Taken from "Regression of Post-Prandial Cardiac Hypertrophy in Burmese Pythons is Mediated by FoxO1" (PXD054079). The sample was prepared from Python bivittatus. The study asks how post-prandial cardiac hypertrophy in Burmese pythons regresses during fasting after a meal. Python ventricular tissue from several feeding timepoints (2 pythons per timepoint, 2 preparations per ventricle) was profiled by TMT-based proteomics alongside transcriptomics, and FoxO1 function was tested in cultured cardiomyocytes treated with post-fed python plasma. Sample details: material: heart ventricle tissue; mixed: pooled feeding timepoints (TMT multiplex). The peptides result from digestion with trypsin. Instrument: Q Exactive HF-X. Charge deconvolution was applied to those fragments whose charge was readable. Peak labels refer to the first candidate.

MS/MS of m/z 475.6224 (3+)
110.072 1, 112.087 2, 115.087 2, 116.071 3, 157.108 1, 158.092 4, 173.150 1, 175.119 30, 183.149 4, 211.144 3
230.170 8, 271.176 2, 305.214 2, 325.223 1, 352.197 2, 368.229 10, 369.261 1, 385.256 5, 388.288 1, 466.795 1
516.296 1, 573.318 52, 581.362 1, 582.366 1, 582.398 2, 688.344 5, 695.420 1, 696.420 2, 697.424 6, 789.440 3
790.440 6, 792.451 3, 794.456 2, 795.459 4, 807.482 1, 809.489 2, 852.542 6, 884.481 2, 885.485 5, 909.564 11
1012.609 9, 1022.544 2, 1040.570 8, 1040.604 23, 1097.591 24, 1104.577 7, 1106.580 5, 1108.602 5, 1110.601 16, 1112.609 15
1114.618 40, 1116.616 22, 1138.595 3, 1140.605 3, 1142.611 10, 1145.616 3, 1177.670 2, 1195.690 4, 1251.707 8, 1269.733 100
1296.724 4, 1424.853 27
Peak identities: immonium R-17 112.087 | y(1)-18 157.108 | y(1)-17 158.092 | y(1) 175.119 | y(2)-17 271.176 | cleaved tag 305.214 | y(3)-17 368.229 | b(1)(2+) 369.261 | y(3) 385.256 | y(4) 516.296 | y(5) 573.318 | y(6) 688.344 | b(2) 852.542 | b(3) 909.564 | a(4) 1012.609 | b(4) 1040.604 | precursor 1424.853
Top hit: [+304.2071]-K[+304.2071]DGMPLR
Posterior probability: 0.99
PTMs: a TMTpro tag on the N-terminus and a TMTpro tag on K1 | Molecular formula: C50[13C]14H111N13[15N]4O16S | Intensity explained: 36% | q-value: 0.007 | Taxon: Python bivittatus | Order taken from the database: P5-L6